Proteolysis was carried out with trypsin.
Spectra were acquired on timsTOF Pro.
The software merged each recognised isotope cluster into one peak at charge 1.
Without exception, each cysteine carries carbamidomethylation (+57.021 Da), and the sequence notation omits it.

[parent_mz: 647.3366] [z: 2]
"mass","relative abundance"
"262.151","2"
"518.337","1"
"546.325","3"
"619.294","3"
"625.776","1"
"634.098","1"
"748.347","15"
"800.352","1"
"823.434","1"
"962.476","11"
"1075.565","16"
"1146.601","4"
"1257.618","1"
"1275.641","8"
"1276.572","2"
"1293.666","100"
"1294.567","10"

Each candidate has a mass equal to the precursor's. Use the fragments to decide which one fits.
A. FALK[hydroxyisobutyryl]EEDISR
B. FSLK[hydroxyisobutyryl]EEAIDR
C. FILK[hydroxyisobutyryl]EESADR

A, namely FALK[hydroxyisobutyryl]EEDISR. Looking at matched b and y ions, we get 6 for A, 1 for B and 1 for C.

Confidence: fairly confident, 90%
Interpreted peaks:
* 262.151 = y2
* 748.347 = y6
* 962.476 = y7
* 1075.565 = y8
* 1146.601 = y9
* 546.325 = b4
* 518.337 = a4
* 1293.666 = precursor